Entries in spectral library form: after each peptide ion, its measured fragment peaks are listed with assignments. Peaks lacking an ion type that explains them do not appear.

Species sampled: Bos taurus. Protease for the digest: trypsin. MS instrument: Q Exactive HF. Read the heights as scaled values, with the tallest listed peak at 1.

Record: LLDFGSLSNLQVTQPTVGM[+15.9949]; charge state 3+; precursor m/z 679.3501
159.077 ... 0.55 [y(2)-CH4SO]
166.053 ... 0.55 [y(1)]
199.181 ... 0.29 [a(2)]
200.140 ... 0.14 [internal NL-CO]
223.075 ... 1.00 [y(2)]
227.175 ... 0.24 [b(2)]
228.135 ... 0.11 [internal NL]
230.112 ... 0.16 [internal TQ]
322.142 ... 0.28 [y(3)]
342.201 ... 0.27 [b(3)]
489.274 ... 0.13 [b(4)]
502.230 ... 0.13 [y(5)-H2O]
520.244 ... 0.99 [y(5)]
633.330 ... 0.18 [b(6)]
648.305 ... 0.14 [y(6)]
947.481 ... 0.20 [b(9)]
Confidence in the match: 99%

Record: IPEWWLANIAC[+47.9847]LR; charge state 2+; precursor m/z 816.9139
158.093 ... 0.03 [y(1)-NH3]
159.091 ... 0.03 [Imm-W]
175.119 ... 1.00 [y(1)]
183.149 ... 0.04 [a(2)]
199.107 ... 0.02 [internal PE-CO]
211.144 ... 0.03 [b(2)]
227.103 ... 0.05 [internal PE]
288.203 ... 0.48 [y(2)]
340.185 ... 0.03 [b(3)]
413.183 ... 0.06 [internal PEW]
439.195 ... 0.05 [y(3)]
486.250 ... 0.01 [internal WWL]
498.271 ... 0.02 [a(4)]
510.232 ... 0.03 [y(4)]
526.265 ... 0.03 [b(4)]
557.288 ... 0.01 [internal WWLA]
599.260 ... 0.05 [internal PEWW]
684.349 ... 0.04 [a(5)]
694.339 ... 0.01 [b(5)-H2O]
712.343 ... 0.09 [b(5)]
737.364 ... 0.02 [y(6)]
783.380 ... 0.04 [internal PEWWLA]
797.436 ... 0.02 [a(6)]
808.401 ... 0.02 [y(7)]
825.424 ... 0.03 [b(6)]
896.453 ... 0.02 [b(7)]
921.467 ... 0.01 [y(8)]
993.478 ... 0.03 [b(8)-NH3]
1010.505 ... 0.05 [b(8)]
1107.566 ... 0.01 [y(9)]
1123.574 ... 0.02 [b(9)]
1194.632 ... 0.04 [b(10)]
Confidence in the match: 85%